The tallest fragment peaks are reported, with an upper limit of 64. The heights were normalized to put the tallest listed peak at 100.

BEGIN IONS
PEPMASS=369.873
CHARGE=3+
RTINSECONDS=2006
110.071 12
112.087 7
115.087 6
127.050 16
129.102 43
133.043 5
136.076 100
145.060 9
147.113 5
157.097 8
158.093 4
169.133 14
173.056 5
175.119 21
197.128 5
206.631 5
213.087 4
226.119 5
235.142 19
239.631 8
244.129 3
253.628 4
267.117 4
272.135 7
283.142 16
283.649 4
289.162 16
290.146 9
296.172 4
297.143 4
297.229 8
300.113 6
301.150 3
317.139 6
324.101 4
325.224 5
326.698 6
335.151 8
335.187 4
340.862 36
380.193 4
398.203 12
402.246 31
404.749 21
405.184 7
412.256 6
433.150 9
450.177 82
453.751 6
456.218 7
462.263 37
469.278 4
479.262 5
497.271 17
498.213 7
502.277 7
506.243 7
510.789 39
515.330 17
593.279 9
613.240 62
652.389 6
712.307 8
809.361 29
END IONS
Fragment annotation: 175.119 y1 +R | 289.162 y2 +N | 402.246 y3 +I | 515.330 y4 +L | 652.389 y5 +H | 326.698 y5++ | 404.749 y6++ +R | 462.263 y7++ +D | 510.789 y8++ +P | 340.862 y8+++ | 456.218 b4 | 593.279 b5 +H | 297.143 b5++ | 158.093 y1-NH3 | 272.135 y2-NH3 | 453.751 y7-NH3++ | 502.277 y8-NH3++ | 157.097 a2 | 110.071 Imm-H | 112.087 Imm-R-NH3
Best candidate: SPDRHLINR
Estimated probability: 0.99
Next best: -
Modified residues: none; Elemental formula: C46H78N18O14; Calculated mass: 1106.5945 Da; Intensity explained: 33%; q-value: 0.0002

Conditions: Cleavage enzyme: trypsin. Fragmentation by HCD; spectra measured on Orbitrap Exploris 480.